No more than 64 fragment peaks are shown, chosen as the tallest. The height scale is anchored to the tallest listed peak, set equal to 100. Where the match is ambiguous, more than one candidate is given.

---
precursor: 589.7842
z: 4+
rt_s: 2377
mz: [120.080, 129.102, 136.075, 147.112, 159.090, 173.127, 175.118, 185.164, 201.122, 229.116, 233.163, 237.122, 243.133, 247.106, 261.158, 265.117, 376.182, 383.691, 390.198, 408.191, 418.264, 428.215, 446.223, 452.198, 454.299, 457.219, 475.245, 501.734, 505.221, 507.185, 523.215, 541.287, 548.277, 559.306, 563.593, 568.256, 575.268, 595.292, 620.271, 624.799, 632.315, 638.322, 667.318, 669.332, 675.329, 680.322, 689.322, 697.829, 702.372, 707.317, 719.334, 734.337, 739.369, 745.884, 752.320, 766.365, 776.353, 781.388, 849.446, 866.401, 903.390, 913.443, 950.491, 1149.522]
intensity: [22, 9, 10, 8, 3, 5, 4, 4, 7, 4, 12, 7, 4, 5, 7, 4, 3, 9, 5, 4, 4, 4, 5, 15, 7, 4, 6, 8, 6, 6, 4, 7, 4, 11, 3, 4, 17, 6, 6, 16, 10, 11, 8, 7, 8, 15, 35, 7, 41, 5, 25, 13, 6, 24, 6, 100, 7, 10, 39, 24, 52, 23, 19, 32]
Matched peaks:
y(1): 147.112
y(3): 408.191
y(4): 523.215
y(7): 903.390
y(7)(2+): 452.198
y(8)(2+): 501.734
y(9): 1149.522
y(9)(2+): 575.268
y(10)(2+): 624.799
y(11)(2+): 689.322
b(4): 446.223
b(5): 559.306
b(6): 719.334
b(7): 866.401
y(1)-H2O: 129.102
y(11)-H2O(2+): 680.322
b(4)-H2O: 428.215
b(5)-H2O: 541.287
b(10)-H2O(2+): 595.292
b(11)-NH3(2+): 669.332
int EV-CO: 201.122
int EV: 229.116
int FI-CO: 233.163
int IE: 243.133
int FI: 261.158
int EVF: 376.182
int FIE: 390.198
imm F: 120.080
Possible peptides:
  KTDTLC(+57.02)FIEVFVHKDDC(+71.04)SK 70%
  anything else 30%
Measured neutral mass: 2355.108 Da

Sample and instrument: Origin (species): Polytomella sp. SAG 198.80. Conditions of this sample: strain: SAG 198.80; material: cells; medium: HAP medium with acetate (1 gC/L); time: exponential growth phase. The sample was digested using trypsin. Acquisition instrument: Q Exactive HF.